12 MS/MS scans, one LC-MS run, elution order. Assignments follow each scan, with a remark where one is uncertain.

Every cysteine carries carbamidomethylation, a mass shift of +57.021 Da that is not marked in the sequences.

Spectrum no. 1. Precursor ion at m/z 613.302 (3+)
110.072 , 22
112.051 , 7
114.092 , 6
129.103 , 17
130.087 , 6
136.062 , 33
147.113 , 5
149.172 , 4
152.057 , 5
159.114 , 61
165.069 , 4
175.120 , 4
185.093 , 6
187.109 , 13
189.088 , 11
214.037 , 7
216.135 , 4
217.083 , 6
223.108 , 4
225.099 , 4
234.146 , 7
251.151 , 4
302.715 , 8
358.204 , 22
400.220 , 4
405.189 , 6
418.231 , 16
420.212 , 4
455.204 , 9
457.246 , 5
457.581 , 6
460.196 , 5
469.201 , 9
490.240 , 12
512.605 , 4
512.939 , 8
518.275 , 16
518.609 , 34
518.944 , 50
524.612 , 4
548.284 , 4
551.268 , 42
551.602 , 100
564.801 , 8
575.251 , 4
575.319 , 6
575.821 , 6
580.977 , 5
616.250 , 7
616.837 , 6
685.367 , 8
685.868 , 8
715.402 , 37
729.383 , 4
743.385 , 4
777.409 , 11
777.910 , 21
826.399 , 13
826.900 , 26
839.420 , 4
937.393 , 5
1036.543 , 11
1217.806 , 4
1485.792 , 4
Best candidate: SVPSHT(ph)LPSHPVTPSSK (prob. 98%)
Modified residues: phosphorylation on T6
Cleavages seen: 7 of 16
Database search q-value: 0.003
Fragment matches: 147.113 (y1), 234.146 (y2), 418.231 (y4), 715.402 (y7), 358.204 (y7++), 1036.543 (y10), 575.319 (y11++), 826.399 (y15++), 551.268 (y15+++), 187.109 (b2), 129.103 (y1-H2O), 130.087 (y1-NH3), 216.135 (y2-H2O), 400.220 (y4-H2O), 616.837 (y12-H3PO4++), 685.367 (y13-H3PO4++), 777.409 (y15-H3PO4++), 490.240 (b5-H2O), 159.114 (a2), 518.275 (int(PSHPV)), 616.250 (int(PSHT(ph)L)), 110.072 (immonium H), 575.821 (y11++ isotope), 685.868 (y13-H3PO4++ isotope)

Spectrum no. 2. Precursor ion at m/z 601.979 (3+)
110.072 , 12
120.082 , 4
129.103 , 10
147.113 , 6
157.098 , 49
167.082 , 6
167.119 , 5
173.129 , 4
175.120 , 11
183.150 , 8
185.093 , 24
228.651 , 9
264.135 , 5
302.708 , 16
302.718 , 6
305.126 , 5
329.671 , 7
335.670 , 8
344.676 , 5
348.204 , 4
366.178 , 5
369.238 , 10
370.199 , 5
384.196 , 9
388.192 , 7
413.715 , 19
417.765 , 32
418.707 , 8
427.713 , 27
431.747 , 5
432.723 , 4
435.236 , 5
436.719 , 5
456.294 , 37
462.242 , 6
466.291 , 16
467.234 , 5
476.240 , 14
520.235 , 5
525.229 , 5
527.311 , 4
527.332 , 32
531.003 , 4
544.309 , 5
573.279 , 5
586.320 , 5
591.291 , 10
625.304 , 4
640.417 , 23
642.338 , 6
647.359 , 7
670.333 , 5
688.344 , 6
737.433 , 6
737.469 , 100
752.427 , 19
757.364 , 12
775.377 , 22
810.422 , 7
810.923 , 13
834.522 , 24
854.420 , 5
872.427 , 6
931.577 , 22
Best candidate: SPPIHS(ph)SSPPPIAPLAR (prob. 55%); or SPPIHSS(ph)SPPPIAPLAR (prob. 25%); or SPPIHSSS(ph)PPPIAPLAR (prob. 15%)
Fragment matches (best match): 175.120 (y1), 456.294 (y4), 228.651 (y4++), 527.332 (y5), 640.417 (y6), 737.469 (y7), 369.238 (y7++), 834.522 (y8), 417.765 (y8++), 931.577 (y9), 466.291 (y9++), 810.422 (y15++), 185.093 (b2), 167.082 (b2-H2O), 264.135 (b3-H2O), 688.344 (b7-H3PO4), 344.676 (b7-H3PO4++), 775.377 (b8-H3PO4), 388.192 (b8-H3PO4++), 872.427 (b9-H3PO4), 436.719 (b9-H3PO4++), 525.229 (b10-H2O++), 157.098 (a2), 348.204 (int(PIH)), 110.072 (immonium H), 810.923 (y15++ isotope)

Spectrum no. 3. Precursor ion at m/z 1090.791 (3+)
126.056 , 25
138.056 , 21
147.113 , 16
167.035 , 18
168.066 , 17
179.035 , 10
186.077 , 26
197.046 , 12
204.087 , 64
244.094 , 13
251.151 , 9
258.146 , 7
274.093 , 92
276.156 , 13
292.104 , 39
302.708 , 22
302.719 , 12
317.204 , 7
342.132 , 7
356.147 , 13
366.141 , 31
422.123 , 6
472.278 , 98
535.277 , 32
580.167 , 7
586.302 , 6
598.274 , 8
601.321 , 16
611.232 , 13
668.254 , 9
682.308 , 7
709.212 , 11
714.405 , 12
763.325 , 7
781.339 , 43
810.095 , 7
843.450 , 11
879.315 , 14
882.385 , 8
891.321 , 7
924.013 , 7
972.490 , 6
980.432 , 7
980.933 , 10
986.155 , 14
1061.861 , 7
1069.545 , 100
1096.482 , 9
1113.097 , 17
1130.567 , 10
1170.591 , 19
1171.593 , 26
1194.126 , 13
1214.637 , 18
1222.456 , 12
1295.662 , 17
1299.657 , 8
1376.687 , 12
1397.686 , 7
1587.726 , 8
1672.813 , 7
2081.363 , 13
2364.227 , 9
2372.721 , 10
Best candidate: AES(ph)PDEGITTTEGEGECEQTPEELEPVEK (prob. 99%)
Modified residues: phosphorylation on S3
Cleavages seen: 14 of 28
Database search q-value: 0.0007
Fragment matches: 147.113 (y1), 276.156 (y2), 472.278 (y4), 601.321 (y5), 714.405 (y6), 843.450 (y7), 972.490 (y8), 1069.545 (y9), 535.277 (y9++), 1170.591 (y10), 1587.726 (y13), 980.432 (y17++), 580.167 (b5), 709.212 (b6), 879.315 (b8), 258.146 (y2-H2O), 611.232 (b6-H3PO4), 668.254 (b7-H3PO4), 781.339 (b8-H3PO4), 882.385 (b9-H3PO4), 244.094 (int(GEG)), 342.132 (int(PDE)), 356.147 (int(PEE)), 598.274 (int(PEELE)), 980.933 (y17++ isotope), 1171.593 (y10 isotope)

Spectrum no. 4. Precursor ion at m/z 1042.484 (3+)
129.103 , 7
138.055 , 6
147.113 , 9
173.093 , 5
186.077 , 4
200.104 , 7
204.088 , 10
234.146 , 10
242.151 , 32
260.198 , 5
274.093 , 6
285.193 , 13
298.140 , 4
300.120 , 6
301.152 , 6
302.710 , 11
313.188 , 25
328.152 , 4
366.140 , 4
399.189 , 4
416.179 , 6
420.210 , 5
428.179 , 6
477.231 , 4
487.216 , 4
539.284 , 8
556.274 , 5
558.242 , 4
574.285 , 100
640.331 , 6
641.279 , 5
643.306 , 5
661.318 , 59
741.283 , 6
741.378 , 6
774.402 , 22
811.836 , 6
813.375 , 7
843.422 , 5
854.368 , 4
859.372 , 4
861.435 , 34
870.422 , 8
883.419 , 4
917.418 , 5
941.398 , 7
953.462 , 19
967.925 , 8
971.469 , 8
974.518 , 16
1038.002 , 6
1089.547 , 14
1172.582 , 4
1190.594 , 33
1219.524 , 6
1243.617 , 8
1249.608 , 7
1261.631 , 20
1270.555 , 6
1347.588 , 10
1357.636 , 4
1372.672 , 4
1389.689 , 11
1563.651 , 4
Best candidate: AGLAPETTETPAGAS(ph)ETAQATDLSLSPGGESK selected as M+1 (prob. 45%); or AGLAPETTET(ph)PAGASETAQATDLSLSPGGESK selected as M+1 (prob. 35%); or AGLAPETTETPAGASET(ph)AQATDLSLSPGGESK selected as M+1 (prob. 15%)
Fragment matches (best match): 147.113 (y1), 234.146 (y2), 420.210 (y4), 477.231 (y5), 574.285 (y6), 661.318 (y7), 774.402 (y8), 861.435 (y9), 974.518 (y10), 1089.547 (y11), 1190.594 (y12), 1261.631 (y13), 1389.689 (y14), 242.151 (b3), 313.188 (b4), 539.284 (b6), 640.331 (b7), 741.378 (b8), 870.422 (b9), 971.469 (b10), 1563.651 (b16), 129.103 (y1-H2O), 173.093 (y3-H2O++), 556.274 (y6-H2O), 643.306 (y7-H2O), 843.422 (y9-H2O), 1172.582 (y12-H2O), 1243.617 (y13-H2O), 1372.672 (y14-NH3), 1357.636 (y28-H3PO4++), 953.462 (b10-H2O), 1249.608 (b14-H2O), 285.193 (a4), 200.104 (int(AQ)), 298.140 (int(APE)), 301.152 (int(TAQ)), 328.152 (int(PET)), 399.189 (int(APET)), 416.179 (int(QATD)), 428.179 (int(PGGES)), 558.242 (int(PETTE))

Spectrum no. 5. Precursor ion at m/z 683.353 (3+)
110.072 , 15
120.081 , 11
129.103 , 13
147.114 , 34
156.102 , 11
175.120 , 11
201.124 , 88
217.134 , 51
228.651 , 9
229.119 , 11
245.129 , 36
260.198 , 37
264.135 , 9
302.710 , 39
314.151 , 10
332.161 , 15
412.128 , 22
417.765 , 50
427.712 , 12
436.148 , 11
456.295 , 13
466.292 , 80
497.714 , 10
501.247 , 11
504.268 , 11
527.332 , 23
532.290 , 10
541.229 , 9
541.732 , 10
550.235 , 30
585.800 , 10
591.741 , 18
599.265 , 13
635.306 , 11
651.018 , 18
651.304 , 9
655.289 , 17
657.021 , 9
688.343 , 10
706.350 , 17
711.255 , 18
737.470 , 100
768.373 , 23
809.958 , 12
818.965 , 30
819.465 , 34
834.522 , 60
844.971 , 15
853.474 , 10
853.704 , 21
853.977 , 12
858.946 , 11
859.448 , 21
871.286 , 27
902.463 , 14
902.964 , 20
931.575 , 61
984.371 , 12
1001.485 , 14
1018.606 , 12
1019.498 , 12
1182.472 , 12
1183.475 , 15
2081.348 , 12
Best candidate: PFSPPIHS(ph)SSPPPIAPLAR (prob. 65%); or PFSPPIHSS(ph)SPPPIAPLAR (prob. 15%); or PFS(ph)PPIHSSSPPPIAPLAR (prob. 15%)
Fragment matches (best match): 175.120 (y1), 456.295 (y4), 228.651 (y4++), 527.332 (y5), 737.470 (y7), 834.522 (y8), 417.765 (y8++), 931.575 (y9), 466.292 (y9++), 1018.606 (y10), 858.946 (y16++), 902.463 (y17++), 245.129 (b2), 332.161 (b3), 809.958 (y16-H3PO4++), 853.474 (y17-H3PO4++), 314.151 (b3-H2O), 1019.498 (b10-H3PO4), 550.235 (b10-H2O++), 217.134 (a2), 110.072 (immonium H), 120.081 (immonium F), 853.977 (y17-H3PO4++ isotope), 859.448 (y16++ isotope), 902.964 (y17++ isotope)

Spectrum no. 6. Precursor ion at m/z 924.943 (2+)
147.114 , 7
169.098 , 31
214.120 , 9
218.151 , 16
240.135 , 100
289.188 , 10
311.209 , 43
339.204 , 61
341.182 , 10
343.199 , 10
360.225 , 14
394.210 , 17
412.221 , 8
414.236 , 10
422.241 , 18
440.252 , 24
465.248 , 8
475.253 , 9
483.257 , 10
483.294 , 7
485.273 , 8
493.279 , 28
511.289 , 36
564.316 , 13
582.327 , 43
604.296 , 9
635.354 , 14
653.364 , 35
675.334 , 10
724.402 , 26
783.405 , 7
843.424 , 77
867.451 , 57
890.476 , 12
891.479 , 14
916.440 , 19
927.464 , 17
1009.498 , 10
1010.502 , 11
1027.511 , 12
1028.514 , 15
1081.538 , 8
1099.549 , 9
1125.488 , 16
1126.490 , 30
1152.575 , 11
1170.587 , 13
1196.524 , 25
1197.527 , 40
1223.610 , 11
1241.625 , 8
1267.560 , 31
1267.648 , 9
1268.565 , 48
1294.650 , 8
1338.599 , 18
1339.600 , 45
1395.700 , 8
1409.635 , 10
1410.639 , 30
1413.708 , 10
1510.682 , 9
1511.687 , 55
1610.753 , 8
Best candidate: PAAVTAAAATT(ph)PAAEDAAAK (prob. 80%); or PAAVTAAAAT(ph)TPAAEDAAAK (prob. 20%)
Fragment matches (best match): 147.114 (y1), 218.151 (y2), 289.188 (y3), 360.225 (y4), 475.253 (y5), 604.296 (y6), 675.334 (y7), 843.424 (y9), 1125.488 (y11), 1196.524 (y12), 1267.560 (y13), 1338.599 (y14), 1409.635 (y15), 1510.682 (y16), 169.098 (b2), 240.135 (b3), 339.204 (b4), 440.252 (b5), 511.289 (b6), 582.327 (b7), 653.364 (b8), 724.402 (b9), 343.199 (y4-NH3), 1027.511 (y11-H3PO4), 422.241 (b5-H2O), 493.279 (b6-H2O), 564.316 (b7-H2O), 635.354 (b8-H2O), 311.209 (a4), 483.294 (a6), 214.120 (int(AAA)), 1028.514 (y11-H3PO4 isotope)

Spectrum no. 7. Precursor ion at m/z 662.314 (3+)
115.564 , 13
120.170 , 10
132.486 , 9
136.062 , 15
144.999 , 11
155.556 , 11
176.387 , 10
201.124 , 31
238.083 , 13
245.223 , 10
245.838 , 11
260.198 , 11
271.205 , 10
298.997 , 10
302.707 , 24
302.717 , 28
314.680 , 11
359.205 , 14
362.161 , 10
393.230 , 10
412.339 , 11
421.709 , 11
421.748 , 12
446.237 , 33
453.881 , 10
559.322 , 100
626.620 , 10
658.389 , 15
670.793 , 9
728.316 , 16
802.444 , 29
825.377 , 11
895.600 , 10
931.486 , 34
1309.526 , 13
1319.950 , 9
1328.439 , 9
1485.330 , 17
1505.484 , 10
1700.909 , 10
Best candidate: NSVGSLDS(ph)TIEGSVISSPR (prob. 25%); or NSVGS(ph)LDSTIEGSVISSPR (prob. 25%); or NS(ph)VGSLDSTIEGSVISSPR (prob. 25%); or NSVGSLDST(ph)IEGSVISSPR (prob. 15%)
Fragment matches (best match): 359.205 (y3), 446.237 (y4), 559.322 (y5), 658.389 (y6), 802.444 (y8), 931.486 (y9), 1309.526 (b13-H2O)

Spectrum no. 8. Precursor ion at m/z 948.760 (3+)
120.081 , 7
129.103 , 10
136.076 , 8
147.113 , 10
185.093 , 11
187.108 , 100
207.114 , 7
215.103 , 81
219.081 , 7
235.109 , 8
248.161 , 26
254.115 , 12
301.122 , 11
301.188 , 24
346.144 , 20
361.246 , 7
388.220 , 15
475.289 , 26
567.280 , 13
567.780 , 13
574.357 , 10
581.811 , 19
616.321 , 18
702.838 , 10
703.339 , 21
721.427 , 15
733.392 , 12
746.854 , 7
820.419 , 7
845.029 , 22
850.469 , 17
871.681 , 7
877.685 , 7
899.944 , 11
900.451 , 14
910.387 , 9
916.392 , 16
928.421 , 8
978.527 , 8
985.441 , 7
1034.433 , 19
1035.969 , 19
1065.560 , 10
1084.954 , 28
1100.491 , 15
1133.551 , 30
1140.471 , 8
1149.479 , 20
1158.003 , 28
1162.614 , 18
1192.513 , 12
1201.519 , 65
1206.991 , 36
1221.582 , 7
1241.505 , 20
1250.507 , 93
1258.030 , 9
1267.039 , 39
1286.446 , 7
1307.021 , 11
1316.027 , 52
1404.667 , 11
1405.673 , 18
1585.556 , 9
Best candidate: AYSY(ph)FASSSPPLSPSSPSESPTFSPGK selected as M+2 (prob. 30%); or AYS(ph)YFASSSPPLSPSSPSESPTFSPGK selected as M+2 (prob. 20%); or AYSYFASSS(ph)PPLSPSSPSESPTFSPGK selected as M+2 (prob. 20%); or AYSYFAS(ph)SSPPLSPSSPSESPTFSPGK selected as M+2 (prob. 10%); or anything else (prob. 20%)
Fragment matches (best match): 147.113 (y1), 301.188 (y3), 388.220 (y4), 733.392 (y7), 820.419 (y8), 1133.551 (y11), 567.280 (y11++), 1404.667 (y14), 702.838 (y14++), 899.944 (y18++), 235.109 (b2), 129.103 (y1-H2O), 187.108 (y2-NH3), 207.114 (a2), 120.081 (immonium F), 136.076 (immonium Y), 567.780 (y11++ isotope), 703.339 (y14++ isotope), 900.451 (y18++ isotope), 1405.673 (y14 isotope)

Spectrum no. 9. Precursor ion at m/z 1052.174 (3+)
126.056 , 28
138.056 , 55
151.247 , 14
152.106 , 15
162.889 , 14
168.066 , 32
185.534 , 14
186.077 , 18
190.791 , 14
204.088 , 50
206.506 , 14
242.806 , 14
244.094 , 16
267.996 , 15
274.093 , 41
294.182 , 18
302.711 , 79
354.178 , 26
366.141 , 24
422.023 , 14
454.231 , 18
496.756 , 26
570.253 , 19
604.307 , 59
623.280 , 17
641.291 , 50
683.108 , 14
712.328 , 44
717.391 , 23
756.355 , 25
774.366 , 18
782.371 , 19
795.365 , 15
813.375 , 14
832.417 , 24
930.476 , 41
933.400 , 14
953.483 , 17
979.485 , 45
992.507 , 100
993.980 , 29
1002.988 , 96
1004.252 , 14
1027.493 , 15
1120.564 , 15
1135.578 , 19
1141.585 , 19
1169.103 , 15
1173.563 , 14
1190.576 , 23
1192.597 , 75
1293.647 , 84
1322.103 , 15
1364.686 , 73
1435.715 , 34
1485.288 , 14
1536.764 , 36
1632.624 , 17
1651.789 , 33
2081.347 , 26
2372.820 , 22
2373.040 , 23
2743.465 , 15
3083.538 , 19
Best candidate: SNTPTSSVPSAAVTPLNES(ph)LQPLGDYGVGSK selected as M+1 (prob. 35%); or SNTPTSSVPSAAVT(ph)PLNESLQPLGDYGVGSK selected as M+1 (prob. 20%); or anything else (prob. 45%)
Fragment matches (best match): 782.371 (y8), 992.507 (y10), 496.756 (y10++), 1120.564 (y11), 1027.493 (y19++), 1190.576 (y23++), 774.366 (b8), 1141.585 (y23-H3PO4++), 570.253 (b6-H2O), 756.355 (b8-H2O)

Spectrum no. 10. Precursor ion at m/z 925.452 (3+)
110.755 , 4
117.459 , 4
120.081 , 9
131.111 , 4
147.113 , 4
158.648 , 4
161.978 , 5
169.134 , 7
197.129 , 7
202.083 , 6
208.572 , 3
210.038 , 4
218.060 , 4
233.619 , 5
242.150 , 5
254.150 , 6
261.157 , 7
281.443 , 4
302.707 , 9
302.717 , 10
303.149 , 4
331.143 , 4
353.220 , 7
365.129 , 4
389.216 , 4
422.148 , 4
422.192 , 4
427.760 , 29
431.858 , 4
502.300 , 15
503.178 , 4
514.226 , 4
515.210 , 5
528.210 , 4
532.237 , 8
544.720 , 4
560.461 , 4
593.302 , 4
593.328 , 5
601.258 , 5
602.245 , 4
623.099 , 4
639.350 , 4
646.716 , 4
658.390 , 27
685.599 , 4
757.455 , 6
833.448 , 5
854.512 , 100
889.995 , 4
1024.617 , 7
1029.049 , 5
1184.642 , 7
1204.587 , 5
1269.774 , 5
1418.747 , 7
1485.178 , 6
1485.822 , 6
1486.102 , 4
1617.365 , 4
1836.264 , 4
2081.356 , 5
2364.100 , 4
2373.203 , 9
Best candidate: NSSSGVSPLYS(ph)PVSFCGIPVGVLQNK selected as M+1 (prob. 95%)
Modified residues: phosphorylation on S11
Cleavages seen: 12 of 25
Fragment matches: 147.113 (y1), 261.157 (y2), 389.216 (y3), 502.300 (y4), 658.390 (y6), 757.455 (y7), 854.512 (y8), 427.760 (y8++), 1024.617 (y10), 1184.642 (y11), 1418.747 (y13), 202.083 (b2), 532.237 (b6), 1029.049 (y19-H3PO4++), 514.226 (b6-H2O), 515.210 (b6-NH3), 601.258 (b7-H2O), 602.245 (b7-NH3), 169.134 (int(PV-CO)), 197.129 (int(PV)), 218.060 (int(CG)), 242.150 (int(LQ)), 254.150 (int(PVG)), 331.143 (int(CGI)), 353.220 (int(PVGV)), 365.129 (int(FCG)), 120.081 (immonium F)

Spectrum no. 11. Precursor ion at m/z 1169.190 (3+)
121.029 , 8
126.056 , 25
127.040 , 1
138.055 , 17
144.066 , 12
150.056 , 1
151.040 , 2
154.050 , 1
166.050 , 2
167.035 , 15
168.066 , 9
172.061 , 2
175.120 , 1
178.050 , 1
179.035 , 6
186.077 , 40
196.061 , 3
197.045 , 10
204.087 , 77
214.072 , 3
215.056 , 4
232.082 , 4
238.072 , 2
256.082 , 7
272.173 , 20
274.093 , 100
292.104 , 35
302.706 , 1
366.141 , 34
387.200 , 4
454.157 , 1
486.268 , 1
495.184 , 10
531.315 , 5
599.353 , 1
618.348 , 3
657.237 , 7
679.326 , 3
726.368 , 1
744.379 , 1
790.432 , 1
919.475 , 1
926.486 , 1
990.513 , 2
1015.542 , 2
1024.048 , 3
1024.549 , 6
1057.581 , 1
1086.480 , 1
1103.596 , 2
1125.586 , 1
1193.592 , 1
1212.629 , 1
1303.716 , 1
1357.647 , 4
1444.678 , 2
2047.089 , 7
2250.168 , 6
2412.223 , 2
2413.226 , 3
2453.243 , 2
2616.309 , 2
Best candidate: S(ph)QSVSPTSFLTISNEGSEESPCSADDLLVDPR selected as M+1 (prob. 25%); or SQSVS(ph)PTSFLTISNEGSEESPCSADDLLVDPR selected as M+1 (prob. 20%); or SQS(ph)VSPTSFLTISNEGSEESPCSADDLLVDPR selected as M+1 (prob. 10%); or anything else (prob. 45%)
Fragment matches (best match): 175.120 (y1), 272.173 (y2), 387.200 (y3), 486.268 (y4), 599.353 (y5), 1357.647 (y12), 679.326 (y12++), 1444.678 (y13)

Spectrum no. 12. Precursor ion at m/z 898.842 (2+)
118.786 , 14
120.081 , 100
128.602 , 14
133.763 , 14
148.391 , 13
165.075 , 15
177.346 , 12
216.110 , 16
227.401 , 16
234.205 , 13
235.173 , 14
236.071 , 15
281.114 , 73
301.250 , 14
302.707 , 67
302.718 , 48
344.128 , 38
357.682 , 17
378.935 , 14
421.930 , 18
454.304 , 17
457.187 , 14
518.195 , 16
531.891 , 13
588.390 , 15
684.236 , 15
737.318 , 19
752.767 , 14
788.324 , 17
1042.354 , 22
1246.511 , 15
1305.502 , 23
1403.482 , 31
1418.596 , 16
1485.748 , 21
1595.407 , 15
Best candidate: EGGSGS(ph)PSFSSPMDIFD (prob. 50%); or EGGSGSPSFSS(ph)PMDIFD (prob. 15%); or EGGSGSPS(ph)FSSPMDIFD (prob. 15%); or anything else (prob. 20%)
Fragment matches (best match): 281.114 (y2), 737.318 (y6), 1403.482 (b14), 788.324 (b9-H3PO4), 1042.354 (b11-H2O), 1305.502 (b14-H3PO4), 1418.596 (b15-H3PO4), 344.128 (int(PMD)), 120.081 (immonium F)

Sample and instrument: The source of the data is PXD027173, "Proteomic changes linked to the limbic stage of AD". Derived from Homo sapiens. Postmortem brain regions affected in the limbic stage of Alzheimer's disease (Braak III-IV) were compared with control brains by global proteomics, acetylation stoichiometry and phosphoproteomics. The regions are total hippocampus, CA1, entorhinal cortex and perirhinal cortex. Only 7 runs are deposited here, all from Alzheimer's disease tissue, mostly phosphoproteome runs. Sample conditions: material: brain tissue, perirhinal cortex; clinical group: Alzheimer's disease (Braak stage III-IV); extract: Fe(III)-IMAC phosphopeptide enrichment. The protein sample was treated with trypsin for digestion. Instrument used: Q Exactive HF. Fragmentation used: HCD.